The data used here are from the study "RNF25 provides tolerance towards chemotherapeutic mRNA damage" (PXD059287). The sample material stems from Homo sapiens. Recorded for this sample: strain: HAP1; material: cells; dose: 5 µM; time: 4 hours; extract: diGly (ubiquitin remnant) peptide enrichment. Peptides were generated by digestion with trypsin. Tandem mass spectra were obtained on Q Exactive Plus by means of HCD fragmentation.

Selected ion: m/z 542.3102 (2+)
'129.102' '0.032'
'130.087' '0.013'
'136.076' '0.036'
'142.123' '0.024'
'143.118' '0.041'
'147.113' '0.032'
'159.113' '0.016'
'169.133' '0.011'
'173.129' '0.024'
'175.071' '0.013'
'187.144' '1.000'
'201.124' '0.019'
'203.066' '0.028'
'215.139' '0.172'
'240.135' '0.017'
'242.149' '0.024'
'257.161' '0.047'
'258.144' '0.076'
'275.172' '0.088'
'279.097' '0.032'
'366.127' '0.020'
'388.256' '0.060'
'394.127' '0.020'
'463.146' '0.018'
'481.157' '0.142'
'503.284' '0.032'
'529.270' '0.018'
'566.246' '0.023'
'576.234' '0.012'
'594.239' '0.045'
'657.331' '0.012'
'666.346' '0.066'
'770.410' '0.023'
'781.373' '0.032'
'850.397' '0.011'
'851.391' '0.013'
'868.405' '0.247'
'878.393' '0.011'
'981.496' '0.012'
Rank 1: TLVLQTSEGK(+8.01) (confidence 0.60) or NKALIGPDQK (confidence 0.05) or something unlisted (confidence 0.35)
Another sequence also explains some of the peaks.
Measured neutral mass: 1082.606 Da
Fragment annotation (first sequence):
| m/z | ion |
|---|---|
| 187.14 | a2 |
| 215.14 | b2 |
| 242.15 | internal LQ |
| 770.41 | y7 |
| 529.27 | y5 |
| 657.33 | y6 |